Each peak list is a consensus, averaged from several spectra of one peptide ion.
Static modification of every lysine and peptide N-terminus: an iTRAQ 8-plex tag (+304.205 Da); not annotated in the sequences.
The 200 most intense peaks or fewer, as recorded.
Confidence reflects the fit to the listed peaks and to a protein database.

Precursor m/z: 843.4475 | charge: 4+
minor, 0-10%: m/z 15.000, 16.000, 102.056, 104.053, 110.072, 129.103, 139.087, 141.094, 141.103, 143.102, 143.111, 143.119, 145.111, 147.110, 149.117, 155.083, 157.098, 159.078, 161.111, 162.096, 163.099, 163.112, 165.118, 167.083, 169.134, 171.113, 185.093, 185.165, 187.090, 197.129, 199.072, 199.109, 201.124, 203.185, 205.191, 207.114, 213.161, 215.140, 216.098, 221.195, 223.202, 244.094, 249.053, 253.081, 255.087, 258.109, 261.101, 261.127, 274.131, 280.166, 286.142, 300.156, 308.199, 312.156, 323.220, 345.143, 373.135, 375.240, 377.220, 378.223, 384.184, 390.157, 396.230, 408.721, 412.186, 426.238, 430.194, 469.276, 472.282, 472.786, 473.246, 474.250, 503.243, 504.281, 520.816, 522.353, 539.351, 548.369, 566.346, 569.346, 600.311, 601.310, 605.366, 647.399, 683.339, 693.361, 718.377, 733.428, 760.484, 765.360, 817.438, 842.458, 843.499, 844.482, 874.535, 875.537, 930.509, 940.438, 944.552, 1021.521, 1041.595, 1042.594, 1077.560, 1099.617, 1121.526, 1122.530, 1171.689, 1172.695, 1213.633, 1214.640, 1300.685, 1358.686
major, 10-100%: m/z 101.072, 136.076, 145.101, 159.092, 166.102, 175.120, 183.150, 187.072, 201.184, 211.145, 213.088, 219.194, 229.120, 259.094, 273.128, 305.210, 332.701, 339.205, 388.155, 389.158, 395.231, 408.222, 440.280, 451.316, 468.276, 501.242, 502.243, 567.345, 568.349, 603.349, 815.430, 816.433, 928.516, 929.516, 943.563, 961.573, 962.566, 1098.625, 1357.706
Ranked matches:
- YVPPLSPIQSAADAGELGSN[Deamidated]GILPDVESLR	99%
Theoretical neutral mass: 3369.7611 Da; Matched intensity: 58%; Protein match: Respiratory nitrate reductase 1 beta chain (narH, P11349); Position in protein: 355-384; Species: Escherichia coli
Labelled peaks:
| m/z | ion |
|---|---|
| 175.120 | y1 |
| 375.240 | y3 |
| 504.281 | y4 |
| 603.349 | y5 |
| 718.377 | y6 |
| 815.430 | y7 |
| 408.222 | y7^2 |
| 928.516 | y8 |
| 1041.595 | y9 |
| 1098.625 | y10 |
| 1213.633 | y11 |
| 1300.685 | y12 |
| 1357.706 | y13 |
| 468.276 | b1 |
| 567.345 | b2 |
| 874.535 | b5 |
| 961.573 | b6 |
| 943.563 | b6-H2O |
| 440.280 | a1 |
| 539.351 | a2 |
| 143.119 | int. LG-CO |
| 157.098 | int. SP-CO |
| 159.078 | int. SA |
| 167.083 | int. SP-H2O |
| 169.134 | int. VP-CO |
| 171.113 | int. LG |
| 183.150 | int. PL-CO |
| 185.093 | int. SP |
| 187.072 | int. AD |
| 197.129 | int. VP |
| 201.124 | int. LS |
| 211.145 | int. PL |
| 213.088 | int. PD |
| 216.098 | int. QS |
| 229.120 | int. VE |
| 244.094 | int. DAG |
| 258.109 | int. AAD |
| 286.142 | int. N[Deamidated]GI |
| 300.156 | int. GEL |
| 308.199 | int. PPL |
| 312.156 | int. PDV |
| 339.205 | int. PIQ |
| 345.143 | int. SAAD |
| 373.135 | int. DAGE |
| 395.231 | int. PPLS |
| 426.238 | int. SPIQ |
| 605.366 | int. PPLSPI |
| 101.072 | imm Q |
| 102.056 | imm E |
| 136.076 | imm Y |
| 305.210 | cleaved tag |
| 396.230 | int. PPLS isotope |
| 408.721 | y7^2 isotope |
| 469.276 | b1 isotope |
| 568.349 | b2 isotope |
| 569.346 | b2 2nd isotope |
| 816.433 | y7 isotope |
| 817.438 | y7 2nd isotope |
| 875.537 | b5 isotope |
| 929.516 | y8 isotope |
| 930.509 | y8 2nd isotope |
| 944.552 | b6-H2O isotope |
| 962.566 | b6 isotope |
| 1042.594 | y9 isotope |
| 1099.617 | y10 isotope |
| 1214.640 | y11 isotope |

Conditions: Origin (species): Escherichia coli. Fragmentation = HCD.